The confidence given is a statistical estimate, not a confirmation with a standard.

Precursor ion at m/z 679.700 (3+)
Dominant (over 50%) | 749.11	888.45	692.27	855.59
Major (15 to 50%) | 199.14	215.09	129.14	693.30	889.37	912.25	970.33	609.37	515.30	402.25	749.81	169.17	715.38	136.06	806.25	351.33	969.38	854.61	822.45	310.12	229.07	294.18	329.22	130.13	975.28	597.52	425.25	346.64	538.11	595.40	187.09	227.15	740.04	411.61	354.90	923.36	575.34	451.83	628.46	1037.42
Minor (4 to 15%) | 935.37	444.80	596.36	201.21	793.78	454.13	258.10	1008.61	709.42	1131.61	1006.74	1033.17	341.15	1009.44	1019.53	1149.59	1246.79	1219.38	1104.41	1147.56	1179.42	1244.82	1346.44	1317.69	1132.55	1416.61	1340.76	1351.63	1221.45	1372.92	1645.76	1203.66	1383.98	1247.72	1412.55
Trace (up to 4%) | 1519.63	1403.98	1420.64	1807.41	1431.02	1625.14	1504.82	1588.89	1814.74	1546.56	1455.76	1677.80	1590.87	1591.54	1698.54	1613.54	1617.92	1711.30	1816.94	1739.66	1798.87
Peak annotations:
- y2 +FK, 294.18
- y3 +G, 351.33
- y5 +MI, 595.40
- y6 +P, 692.27
- y6++, 346.64
- y8 +PV, 888.45
- y8++, 444.80
- y13++, 749.11
- y14++ +D, 806.25
- y14+++, 538.11
- y16++ +NP, 912.25
- y17++ +D, 969.38
- b2 +VD, 215.09
- b3 +N, 329.22
- b8, 923.36
- b10 +LI, 1149.59
- b10++, 575.34
- b11 +P, 1246.79
- y1-H2O, 129.14
- y13-H2O++, 740.04
- b10-H2O, 1131.61
- a2, 187.09
- y6 M+1, 693.30
- y8 M+1, 889.37
- b11 M+1, 1247.72
Likeliest peptide: VDNPDPERLIPVPMIGFK
Reliability: confident, 99%
Mods: none; Elemental formula: C93H149N23O26S; Calculated mass: 2036.0765 Da; Matched intensity: 46%; Backbone bonds with an ion: 12 of 17; Order taken from the database: P6-R8, M14-I15, F17-K18

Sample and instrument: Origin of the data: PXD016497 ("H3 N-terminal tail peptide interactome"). Source organism: Xenopus laevis. Sample details: material: egg extract; extract: biotinylated H3.3 N-terminal tail peptide pull-down, streptavidin beads. Proteins were proteolysed with trypsin. The measurements used Orbitrap Fusion as the mass spectrometer and HCD for fragmentation. Expect fragment mass errors of up to 0.5 m/z.